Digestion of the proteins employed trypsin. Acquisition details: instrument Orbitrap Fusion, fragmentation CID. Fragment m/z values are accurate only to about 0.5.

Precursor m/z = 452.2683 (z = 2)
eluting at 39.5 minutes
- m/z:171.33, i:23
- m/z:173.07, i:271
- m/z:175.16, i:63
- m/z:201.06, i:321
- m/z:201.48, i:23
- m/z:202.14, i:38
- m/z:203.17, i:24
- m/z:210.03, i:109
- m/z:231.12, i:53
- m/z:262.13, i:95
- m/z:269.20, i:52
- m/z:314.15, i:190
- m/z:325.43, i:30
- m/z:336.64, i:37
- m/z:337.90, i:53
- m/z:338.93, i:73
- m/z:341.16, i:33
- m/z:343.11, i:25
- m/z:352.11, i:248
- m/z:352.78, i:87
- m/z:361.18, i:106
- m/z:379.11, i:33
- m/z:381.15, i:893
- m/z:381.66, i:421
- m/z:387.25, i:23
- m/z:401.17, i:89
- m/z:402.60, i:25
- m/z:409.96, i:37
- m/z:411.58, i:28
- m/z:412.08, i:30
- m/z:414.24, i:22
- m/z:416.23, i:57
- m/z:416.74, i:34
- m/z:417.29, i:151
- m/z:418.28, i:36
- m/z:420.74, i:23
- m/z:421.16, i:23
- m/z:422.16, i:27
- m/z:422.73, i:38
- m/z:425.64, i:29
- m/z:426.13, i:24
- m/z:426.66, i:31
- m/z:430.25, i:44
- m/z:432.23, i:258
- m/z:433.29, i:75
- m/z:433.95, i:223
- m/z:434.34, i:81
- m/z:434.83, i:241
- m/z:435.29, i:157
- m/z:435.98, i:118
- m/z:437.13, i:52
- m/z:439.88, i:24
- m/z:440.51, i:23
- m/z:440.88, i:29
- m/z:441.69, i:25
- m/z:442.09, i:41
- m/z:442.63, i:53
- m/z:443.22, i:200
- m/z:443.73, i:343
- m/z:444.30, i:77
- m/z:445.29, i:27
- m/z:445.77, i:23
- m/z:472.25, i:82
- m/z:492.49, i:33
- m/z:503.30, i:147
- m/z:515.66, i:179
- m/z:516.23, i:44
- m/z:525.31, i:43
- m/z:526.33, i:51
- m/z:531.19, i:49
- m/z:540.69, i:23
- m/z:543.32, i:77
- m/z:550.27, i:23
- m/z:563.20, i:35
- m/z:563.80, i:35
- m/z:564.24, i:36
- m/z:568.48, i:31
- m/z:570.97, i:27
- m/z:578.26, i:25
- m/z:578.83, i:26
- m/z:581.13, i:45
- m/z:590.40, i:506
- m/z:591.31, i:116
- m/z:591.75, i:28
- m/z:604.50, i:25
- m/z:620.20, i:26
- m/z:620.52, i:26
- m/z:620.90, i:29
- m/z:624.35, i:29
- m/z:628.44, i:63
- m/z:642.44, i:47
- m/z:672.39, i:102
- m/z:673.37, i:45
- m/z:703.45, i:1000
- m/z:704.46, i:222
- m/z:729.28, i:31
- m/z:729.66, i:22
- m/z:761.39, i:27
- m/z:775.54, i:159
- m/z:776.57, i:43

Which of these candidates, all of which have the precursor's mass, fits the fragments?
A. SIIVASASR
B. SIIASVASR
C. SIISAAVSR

SIISAAVSR, choice C.

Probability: 99%
What each peak is: 175.16 = y1; 262.13 = y2; 361.18 = y3; 432.23 = y4; 503.30 = y5; 590.40 = y6; 703.45 = y7; 352.11 = y7²⁺; 201.06 = b2; 314.15 = b3; 401.17 = b4; 472.25 = b5; 543.32 = b6; 642.44 = b7; 414.24 = y4-H2O; 525.31 = b6-H2O; 624.35 = b7-H2O; 173.07 = a2; 443.73 = prec-H2O²⁺; 433.29 = y4 13C; 591.31 = y6 13C; 704.46 = y7 13C